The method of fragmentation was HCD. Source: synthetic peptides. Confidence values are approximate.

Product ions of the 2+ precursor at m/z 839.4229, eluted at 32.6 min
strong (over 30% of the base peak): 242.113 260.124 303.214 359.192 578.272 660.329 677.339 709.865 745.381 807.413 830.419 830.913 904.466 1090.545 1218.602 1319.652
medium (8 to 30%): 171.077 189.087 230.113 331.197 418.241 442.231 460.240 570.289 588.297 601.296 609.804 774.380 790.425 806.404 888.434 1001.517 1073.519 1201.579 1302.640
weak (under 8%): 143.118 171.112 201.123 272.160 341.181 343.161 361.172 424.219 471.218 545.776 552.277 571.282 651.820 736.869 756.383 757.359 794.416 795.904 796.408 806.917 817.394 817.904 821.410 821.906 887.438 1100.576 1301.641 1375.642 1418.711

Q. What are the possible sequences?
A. STAVTQWNLVC(+57.02)DRK
P(correct): 99%

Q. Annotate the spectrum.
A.
  143.118 int. AV-CO
  171.077 b2-H2O
  171.112 int. AV
  189.087 b2
  201.123 int. VT
  230.113 int. TQ
  242.113 b3-H2O
  260.124 b3
  272.160 int. TAV
  303.214 y2
  331.197 a4
  341.181 b4-H2O
  359.192 b4
  418.241 y3
  442.231 b5-H2O
  460.240 b5
  545.776 y8++
  570.289 b6-H2O
  578.272 y4
  588.297 b6
  601.296 y9-NH3++
  609.804 y9++
  651.820 y10-NH3++
  660.329 y10++
  677.339 y5
  709.865 y11++
  736.869 y12-NH3++
  745.381 y12++
  774.380 b7
  790.425 y6
  795.904 y13++
  796.408 y13++ 13C
  830.419 p-H2O++
  830.913 p-NH3++
  887.438 y7-NH3
  904.466 y7
  1073.519 y8-NH3
  1090.545 y8
  1100.576 b10
  1201.579 y9-NH3
  1218.602 y9
  1301.641 y10-H2O
  1319.652 y10
  1375.642 b12
  1418.711 y11

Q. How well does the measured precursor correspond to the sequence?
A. Against the calculated m/z of 839.4225, the error is +0.5 ppm.

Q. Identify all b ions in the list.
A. b2, b3, b4, b5, b6, b7, b10 and b12.